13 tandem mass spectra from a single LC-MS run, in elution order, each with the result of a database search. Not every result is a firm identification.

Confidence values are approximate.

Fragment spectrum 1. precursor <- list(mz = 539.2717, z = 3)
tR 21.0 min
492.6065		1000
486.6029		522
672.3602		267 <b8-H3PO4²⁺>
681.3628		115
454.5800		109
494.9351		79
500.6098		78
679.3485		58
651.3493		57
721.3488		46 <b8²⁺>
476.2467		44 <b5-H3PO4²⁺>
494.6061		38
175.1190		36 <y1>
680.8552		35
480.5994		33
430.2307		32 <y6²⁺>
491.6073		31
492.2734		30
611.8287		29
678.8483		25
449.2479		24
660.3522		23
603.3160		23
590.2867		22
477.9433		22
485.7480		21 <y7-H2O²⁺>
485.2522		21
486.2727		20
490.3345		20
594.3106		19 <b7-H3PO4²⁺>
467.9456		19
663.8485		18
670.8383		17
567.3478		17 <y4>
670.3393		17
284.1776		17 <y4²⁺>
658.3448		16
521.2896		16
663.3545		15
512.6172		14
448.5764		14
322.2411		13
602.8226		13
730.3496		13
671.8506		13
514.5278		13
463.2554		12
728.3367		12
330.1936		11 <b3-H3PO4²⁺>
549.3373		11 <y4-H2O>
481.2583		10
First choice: (tmtpro)-S(ph)REYEHVRR (prob. 99%)
Calculated monoisotopic mass: 1614.7952 Da; Error: -1.2 ppm; Residues whose order the peaks leave open: S1-E3, Y4-E5, H6-R8

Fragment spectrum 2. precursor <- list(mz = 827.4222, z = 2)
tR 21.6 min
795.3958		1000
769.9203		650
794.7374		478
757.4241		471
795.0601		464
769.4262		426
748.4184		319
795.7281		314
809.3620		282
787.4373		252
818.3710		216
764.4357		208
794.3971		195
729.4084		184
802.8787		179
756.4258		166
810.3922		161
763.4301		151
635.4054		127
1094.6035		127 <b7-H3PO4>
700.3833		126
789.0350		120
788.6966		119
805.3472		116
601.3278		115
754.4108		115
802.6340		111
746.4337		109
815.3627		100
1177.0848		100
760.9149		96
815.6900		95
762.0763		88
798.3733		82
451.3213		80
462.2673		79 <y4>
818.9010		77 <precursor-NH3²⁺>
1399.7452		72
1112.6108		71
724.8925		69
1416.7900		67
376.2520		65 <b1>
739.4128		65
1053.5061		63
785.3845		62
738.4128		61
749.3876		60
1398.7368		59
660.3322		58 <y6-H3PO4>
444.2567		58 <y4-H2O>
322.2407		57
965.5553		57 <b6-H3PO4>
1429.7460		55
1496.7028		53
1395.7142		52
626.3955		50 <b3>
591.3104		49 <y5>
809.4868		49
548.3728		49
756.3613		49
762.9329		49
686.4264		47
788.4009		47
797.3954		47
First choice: (tmtpro)-AIHRNS(ph)EVSTR (prob. 60%); or (tmtpro)-AIHRNSEVS(ph)TR (prob. 20%); or (tmtpro)-AIHRNSEVST(ph)R (prob. 5%)
Same sequence; the site is what is uncertain.

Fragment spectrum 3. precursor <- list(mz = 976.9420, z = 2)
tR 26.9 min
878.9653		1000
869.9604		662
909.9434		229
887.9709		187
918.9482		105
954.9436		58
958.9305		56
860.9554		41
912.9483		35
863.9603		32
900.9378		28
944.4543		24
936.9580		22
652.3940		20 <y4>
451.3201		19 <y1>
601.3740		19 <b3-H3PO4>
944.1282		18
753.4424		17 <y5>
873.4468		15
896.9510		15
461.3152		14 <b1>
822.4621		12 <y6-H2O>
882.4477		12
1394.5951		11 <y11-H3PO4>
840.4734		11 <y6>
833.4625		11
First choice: (tmtpro)-RAS(ph)C(cam)SS(ph)STGGSK(tmtpro) (prob. 35%); or (tmtpro)-RAS(ph)C(cam)S(ph)SSTGGSK(tmtpro) (prob. 25%); or (tmtpro)-RASC(cam)S(ph)S(ph)STGGSK(tmtpro) (prob. 20%)
Same sequence; the site is what is uncertain.

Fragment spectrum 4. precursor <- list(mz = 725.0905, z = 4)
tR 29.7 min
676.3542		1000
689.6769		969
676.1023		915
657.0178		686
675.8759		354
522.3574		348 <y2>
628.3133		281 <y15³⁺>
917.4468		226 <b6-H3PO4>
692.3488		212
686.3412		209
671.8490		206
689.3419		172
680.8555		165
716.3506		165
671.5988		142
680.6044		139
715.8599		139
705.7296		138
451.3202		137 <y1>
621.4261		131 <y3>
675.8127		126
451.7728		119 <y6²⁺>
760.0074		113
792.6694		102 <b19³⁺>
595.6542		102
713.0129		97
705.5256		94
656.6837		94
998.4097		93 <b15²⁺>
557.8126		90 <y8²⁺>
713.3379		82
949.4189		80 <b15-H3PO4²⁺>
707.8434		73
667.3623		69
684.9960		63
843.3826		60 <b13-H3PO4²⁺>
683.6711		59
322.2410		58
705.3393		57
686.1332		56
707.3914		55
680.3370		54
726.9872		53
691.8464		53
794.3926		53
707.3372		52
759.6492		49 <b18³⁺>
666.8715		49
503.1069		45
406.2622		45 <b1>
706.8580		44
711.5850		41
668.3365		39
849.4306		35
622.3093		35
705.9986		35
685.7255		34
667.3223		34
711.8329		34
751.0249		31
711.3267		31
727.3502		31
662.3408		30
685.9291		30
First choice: (tmtpro)-TPGC(cam)QS(ph)PGPGHRS(ph)PDSGHVAK(tmtpro) (prob. 90%)
Calculated monoisotopic mass: 2896.3338 Da; Error: -0.3 ppm; Residues whose order the peaks leave open: P2-S6, P7-S13, P14-D15, S16-H18

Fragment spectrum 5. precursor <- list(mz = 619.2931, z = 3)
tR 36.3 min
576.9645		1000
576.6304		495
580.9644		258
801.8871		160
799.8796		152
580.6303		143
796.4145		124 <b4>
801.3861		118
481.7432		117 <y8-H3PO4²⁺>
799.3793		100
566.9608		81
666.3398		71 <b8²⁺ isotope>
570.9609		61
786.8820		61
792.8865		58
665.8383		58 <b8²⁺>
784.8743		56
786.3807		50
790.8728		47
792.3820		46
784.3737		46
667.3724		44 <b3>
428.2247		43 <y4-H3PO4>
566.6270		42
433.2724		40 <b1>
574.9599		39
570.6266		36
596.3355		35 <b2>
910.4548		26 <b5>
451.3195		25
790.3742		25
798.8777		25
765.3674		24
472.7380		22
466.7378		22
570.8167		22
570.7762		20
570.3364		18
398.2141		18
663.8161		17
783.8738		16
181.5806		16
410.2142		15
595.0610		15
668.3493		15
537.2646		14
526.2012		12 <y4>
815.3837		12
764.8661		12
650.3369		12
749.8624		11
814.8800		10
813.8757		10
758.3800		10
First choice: (tmtpro)-QYAENYTRPSS(ph)R (prob. 55%); or (tmtpro)-QYAENYTRPS(ph)SR (prob. 35%)
Same sequence; the site is what is uncertain.

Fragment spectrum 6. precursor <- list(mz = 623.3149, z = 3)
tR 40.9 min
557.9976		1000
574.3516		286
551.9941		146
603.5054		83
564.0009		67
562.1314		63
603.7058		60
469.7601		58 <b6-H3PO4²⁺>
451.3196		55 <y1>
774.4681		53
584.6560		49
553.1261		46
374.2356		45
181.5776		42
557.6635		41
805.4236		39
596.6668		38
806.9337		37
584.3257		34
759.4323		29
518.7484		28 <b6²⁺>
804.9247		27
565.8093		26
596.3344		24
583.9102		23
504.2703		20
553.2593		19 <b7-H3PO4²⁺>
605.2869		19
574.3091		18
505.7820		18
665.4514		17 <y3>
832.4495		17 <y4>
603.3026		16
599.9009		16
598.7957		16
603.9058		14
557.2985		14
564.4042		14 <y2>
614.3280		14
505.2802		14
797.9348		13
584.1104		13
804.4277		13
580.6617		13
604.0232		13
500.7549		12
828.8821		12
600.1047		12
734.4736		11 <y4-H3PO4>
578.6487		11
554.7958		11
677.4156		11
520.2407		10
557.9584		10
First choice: (tmtpro)-VGS(ph)RHDS(ph)TLK(tmtpro) (prob. 90%)
Calculated monoisotopic mass: 1866.9251 Da; Error: -1.2 ppm; Residues whose order the peaks leave open: V1-D6

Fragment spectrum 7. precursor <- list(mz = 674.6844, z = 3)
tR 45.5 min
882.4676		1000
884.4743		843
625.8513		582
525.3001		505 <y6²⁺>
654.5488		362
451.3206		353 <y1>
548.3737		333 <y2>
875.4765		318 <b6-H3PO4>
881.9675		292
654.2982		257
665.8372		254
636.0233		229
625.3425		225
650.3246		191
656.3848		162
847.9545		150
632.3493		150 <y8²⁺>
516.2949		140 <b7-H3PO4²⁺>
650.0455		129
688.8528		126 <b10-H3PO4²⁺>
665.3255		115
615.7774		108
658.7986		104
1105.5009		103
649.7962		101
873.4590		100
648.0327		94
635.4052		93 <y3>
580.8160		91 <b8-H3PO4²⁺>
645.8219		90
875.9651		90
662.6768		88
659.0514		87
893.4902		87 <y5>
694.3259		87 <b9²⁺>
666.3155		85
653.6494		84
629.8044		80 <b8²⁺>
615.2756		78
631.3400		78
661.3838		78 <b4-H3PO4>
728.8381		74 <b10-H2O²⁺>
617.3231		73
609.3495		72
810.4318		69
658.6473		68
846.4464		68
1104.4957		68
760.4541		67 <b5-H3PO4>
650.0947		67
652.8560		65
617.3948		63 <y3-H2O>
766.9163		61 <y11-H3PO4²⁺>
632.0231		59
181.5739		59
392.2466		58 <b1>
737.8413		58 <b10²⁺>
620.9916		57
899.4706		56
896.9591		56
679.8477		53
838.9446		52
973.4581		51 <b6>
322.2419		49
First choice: (tmtpro)-STVS(ph)VDREESPK(tmtpro) (prob. 65%); or (tmtpro)-ST(ph)VSVDREESPK(tmtpro) (prob. 30%)
Same sequence; the site is what is uncertain.

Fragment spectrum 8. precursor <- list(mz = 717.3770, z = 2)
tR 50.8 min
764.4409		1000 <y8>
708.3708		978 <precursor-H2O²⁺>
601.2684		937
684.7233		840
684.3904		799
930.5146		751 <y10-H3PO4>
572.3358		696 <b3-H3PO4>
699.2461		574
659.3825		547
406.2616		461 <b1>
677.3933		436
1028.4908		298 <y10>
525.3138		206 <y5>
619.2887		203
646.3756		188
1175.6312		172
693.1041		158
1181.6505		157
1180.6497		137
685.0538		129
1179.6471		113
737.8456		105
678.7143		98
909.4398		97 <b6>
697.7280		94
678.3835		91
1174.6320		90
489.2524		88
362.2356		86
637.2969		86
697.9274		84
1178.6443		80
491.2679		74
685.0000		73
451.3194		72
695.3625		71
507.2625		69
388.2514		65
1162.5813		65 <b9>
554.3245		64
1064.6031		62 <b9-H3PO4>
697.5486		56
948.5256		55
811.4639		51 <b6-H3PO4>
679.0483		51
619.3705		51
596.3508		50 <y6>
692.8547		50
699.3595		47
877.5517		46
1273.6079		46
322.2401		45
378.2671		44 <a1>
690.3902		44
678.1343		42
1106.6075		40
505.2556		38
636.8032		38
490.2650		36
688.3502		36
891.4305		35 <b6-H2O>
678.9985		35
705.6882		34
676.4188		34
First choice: (tmtpro)-TPS(ph)PAAGPVPR (prob. 99%)
Calculated monoisotopic mass: 1432.7400 Da; Error: -0.4 ppm; Residues whose order the peaks leave open: P2-S3, P4-A5, G7-V9, P10-R11

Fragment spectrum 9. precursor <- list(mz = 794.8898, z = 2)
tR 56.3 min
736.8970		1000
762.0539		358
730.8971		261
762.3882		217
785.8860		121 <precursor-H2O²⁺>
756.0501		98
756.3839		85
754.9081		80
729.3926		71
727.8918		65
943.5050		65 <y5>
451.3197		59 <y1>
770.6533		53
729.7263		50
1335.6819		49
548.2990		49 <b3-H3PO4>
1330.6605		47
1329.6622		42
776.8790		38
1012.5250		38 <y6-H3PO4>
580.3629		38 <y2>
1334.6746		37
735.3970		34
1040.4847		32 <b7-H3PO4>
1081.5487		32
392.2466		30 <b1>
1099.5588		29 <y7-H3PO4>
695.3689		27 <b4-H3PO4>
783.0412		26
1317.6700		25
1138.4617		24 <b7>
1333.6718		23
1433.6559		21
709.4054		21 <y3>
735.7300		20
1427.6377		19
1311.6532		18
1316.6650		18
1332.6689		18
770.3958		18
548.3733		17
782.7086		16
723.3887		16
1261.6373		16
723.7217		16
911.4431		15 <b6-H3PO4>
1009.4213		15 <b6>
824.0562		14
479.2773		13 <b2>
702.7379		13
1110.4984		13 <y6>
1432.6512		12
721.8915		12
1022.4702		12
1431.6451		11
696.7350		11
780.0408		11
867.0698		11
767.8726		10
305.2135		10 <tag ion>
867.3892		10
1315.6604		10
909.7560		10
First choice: (tmtpro)-SSS(ph)FSEEK(tmtpro) (prob. 98%)
Calculated monoisotopic mass: 1587.7679 Da; Error: -1.8 ppm; Residues whose order the peaks leave open: F4-S5

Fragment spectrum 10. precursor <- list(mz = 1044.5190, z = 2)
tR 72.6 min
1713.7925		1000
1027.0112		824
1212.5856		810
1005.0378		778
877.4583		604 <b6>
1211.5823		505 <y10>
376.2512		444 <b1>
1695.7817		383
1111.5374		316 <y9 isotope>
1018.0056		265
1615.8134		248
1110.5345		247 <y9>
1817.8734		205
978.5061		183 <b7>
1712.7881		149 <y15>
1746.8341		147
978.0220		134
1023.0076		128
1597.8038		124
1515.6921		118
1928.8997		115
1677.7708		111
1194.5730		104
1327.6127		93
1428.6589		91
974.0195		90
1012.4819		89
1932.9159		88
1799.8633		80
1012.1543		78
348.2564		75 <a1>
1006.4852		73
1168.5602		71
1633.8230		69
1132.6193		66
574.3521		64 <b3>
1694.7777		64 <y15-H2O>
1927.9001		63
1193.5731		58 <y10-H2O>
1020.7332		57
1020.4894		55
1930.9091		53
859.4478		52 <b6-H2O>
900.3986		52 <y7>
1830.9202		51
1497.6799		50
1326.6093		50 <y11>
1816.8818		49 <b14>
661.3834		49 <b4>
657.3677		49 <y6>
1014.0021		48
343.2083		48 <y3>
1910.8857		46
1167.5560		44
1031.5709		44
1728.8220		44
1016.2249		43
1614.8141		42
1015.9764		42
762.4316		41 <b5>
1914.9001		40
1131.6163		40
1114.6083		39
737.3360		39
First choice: (tmtpro)-APTSTDTPIY(ph)SQVAPR (prob. 98%)
Calculated monoisotopic mass: 2087.0261 Da; Error: -1.3 ppm; Residues whose order the peaks leave open: P2-T3, P8-I9, S11-V13, P15-R16

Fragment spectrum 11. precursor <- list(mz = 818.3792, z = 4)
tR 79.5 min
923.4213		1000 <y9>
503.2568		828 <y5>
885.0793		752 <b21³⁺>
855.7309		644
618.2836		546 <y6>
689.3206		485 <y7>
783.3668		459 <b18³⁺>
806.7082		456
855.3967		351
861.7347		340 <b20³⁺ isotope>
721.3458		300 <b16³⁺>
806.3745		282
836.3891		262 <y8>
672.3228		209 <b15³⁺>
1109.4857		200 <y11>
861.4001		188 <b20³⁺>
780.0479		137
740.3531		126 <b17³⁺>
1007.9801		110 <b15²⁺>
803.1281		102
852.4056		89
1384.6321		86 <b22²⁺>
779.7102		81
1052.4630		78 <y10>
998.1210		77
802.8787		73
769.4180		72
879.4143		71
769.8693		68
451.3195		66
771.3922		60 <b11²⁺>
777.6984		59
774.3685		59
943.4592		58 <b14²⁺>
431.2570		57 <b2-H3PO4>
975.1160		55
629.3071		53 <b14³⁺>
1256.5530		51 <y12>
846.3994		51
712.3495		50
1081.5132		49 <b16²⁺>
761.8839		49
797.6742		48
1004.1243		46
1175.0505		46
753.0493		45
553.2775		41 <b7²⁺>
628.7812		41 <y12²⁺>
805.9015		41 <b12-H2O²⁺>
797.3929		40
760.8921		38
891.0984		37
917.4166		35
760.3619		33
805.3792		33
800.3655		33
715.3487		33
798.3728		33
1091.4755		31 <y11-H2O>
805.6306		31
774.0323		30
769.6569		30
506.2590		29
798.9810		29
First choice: (tmtpro)-GS(ph)PVRHSPPELSQEEFGESFADPGSSR (prob. 55%); or (tmtpro)-GSPVRHS(ph)PPELSQEEFGESFADPGSSR (prob. 35%)
Same sequence; the site is what is uncertain.

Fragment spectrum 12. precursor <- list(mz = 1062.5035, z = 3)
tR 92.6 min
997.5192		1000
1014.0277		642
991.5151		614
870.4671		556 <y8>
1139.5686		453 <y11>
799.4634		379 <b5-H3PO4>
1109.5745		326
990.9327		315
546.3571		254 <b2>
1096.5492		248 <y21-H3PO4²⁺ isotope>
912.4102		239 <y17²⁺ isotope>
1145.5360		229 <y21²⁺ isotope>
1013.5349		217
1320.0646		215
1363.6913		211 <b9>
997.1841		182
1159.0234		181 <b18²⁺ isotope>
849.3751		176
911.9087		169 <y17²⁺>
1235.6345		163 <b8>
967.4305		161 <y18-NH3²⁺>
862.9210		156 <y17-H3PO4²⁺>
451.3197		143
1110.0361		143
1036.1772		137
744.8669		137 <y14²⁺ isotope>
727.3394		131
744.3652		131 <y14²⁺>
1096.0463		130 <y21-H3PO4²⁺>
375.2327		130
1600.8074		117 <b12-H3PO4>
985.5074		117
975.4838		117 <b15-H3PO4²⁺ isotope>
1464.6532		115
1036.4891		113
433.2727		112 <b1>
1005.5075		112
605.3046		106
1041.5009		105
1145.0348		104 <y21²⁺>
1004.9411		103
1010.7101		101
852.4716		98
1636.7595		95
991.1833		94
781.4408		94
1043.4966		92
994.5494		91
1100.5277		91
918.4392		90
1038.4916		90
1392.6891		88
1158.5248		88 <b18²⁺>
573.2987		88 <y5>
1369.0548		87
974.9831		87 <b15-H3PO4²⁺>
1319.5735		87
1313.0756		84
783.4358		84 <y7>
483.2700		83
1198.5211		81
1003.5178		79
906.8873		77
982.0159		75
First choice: (tmtpro)-QIPSS(ph)PLQQPAS(ph)PNHPGDSPLPTEAR (prob. 85%); or (tmtpro)-QIPS(ph)SPLQQPAS(ph)PNHPGDSPLPTEAR (prob. 5%)
Same sequence; the site is what is uncertain.
Calculated monoisotopic mass: 3184.4916 Da; Error: -0.9 ppm; Residues whose order the peaks leave open: P3-S5, P6-Q8, P10-S12, P13-H15, P16-D18, P20-L21, P22-R26

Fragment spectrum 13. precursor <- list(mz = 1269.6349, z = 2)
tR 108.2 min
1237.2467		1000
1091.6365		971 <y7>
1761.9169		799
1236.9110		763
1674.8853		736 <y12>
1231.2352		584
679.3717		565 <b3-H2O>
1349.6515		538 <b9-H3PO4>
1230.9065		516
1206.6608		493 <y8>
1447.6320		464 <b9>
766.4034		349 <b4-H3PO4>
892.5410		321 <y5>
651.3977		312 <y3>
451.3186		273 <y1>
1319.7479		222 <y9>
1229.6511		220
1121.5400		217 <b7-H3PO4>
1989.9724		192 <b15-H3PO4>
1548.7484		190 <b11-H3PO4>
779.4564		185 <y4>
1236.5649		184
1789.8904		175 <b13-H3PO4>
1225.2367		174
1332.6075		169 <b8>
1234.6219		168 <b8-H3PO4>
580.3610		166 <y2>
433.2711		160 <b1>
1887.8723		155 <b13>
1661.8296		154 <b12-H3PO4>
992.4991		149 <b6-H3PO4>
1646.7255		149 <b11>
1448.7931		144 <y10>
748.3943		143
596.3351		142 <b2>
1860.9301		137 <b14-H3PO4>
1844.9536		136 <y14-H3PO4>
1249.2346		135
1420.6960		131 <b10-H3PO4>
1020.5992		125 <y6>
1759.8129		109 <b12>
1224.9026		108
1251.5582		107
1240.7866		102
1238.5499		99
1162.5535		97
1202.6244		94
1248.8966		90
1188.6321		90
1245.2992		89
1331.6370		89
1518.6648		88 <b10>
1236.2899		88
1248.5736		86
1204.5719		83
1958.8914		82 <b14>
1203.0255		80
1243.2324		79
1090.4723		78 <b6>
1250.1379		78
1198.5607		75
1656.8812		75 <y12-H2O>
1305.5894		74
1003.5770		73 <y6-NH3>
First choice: (tmtpro)-QYTS(ph)PEEIDAQLQAEK(tmtpro) (prob. 75%); or (tmtpro)-QYT(ph)SPEEIDAQLQAEK(tmtpro) (prob. 25%)
Same sequence; the site is what is uncertain.

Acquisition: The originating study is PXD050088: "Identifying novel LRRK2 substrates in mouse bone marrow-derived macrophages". Species sampled: Mus musculus. Cleavage enzyme: trypsin. Mass spectrometer Orbitrap Eclipse, fragmentation CID.